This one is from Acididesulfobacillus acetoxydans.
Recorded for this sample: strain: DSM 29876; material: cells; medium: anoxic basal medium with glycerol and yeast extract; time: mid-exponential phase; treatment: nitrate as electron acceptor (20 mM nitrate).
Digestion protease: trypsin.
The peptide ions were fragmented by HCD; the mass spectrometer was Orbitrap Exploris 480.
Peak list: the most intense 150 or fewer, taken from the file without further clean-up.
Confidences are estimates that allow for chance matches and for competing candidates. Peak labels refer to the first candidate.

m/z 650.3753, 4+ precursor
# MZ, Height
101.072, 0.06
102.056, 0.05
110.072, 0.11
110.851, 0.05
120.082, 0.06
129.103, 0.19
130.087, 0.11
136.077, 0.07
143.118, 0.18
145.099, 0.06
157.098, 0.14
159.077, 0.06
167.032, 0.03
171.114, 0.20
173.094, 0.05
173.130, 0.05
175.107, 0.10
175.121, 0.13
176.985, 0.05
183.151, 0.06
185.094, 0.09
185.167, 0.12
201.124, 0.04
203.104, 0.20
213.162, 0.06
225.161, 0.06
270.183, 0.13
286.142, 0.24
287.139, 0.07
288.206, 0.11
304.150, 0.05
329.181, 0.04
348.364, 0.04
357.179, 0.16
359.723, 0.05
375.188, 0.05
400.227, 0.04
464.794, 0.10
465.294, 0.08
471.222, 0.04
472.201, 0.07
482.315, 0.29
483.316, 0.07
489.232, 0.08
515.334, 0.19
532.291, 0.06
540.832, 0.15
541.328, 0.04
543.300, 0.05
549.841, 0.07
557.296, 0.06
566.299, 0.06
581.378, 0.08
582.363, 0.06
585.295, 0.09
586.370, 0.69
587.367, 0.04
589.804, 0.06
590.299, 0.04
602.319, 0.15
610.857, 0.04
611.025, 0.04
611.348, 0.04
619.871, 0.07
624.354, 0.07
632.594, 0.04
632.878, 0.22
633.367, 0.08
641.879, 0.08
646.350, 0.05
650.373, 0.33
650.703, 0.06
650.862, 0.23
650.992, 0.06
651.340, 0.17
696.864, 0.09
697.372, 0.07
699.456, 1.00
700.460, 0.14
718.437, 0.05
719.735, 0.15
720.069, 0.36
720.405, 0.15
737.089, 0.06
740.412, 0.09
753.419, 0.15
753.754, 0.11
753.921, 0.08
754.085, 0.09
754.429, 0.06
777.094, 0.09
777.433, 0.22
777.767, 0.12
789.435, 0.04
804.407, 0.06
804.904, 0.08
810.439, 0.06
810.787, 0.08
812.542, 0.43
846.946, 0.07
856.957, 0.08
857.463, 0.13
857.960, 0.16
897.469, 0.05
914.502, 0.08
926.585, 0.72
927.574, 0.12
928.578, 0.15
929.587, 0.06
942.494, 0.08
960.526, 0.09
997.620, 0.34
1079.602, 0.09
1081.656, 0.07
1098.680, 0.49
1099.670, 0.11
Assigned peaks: y1 (175.121); y2 (288.206); y4 (482.315); y5 (581.378); y6 (718.437); y6(2+) (359.723); y8 (928.578); y8(2+) (464.794); y10 (1098.680); y10(2+) (549.841); y19(3+) (719.735); y20(3+) (753.419); y21(3+) (777.094); b2 (171.114); b3 (270.183); y10-17 (1081.656); a2 (143.118); precursor(4+) (650.373); immonium E (102.056); immonium H (110.072); immonium F (120.082); y8(2+)+i (465.294); y4+i (483.316); y19(3+)+i (720.069); y19(3+)+2i (720.405); y20(3+)+i (753.754); y20(3+)+2i (754.085); y21(3+)+i (777.433); y21(3+)+2i (777.767); y8+i (929.587)
Ranked matches:
* GLVATPDDVRETVFGLPLHVPPLR, 90%
Monoisotopic mass: 2597.4330 Da; Matched intensity: 30%; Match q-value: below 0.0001; Species: Acididesulfobacillus acetoxydans; Measured neutral mass: 2597.472 Da; Order not shown by the fragments: G1-L2, P6-F14, G15-L16, P17-L18
Probably co-isolated: TTTANLLANILR, charge 2, m/z 650.89; its peaks: b2 (203.104); b3 (304.150); b4 (375.188); b5 (489.232); y4 (515.334); y5 (586.370); b6 (602.319); y6 (699.456); y7 (812.542); y8 (926.585); y9 (997.620)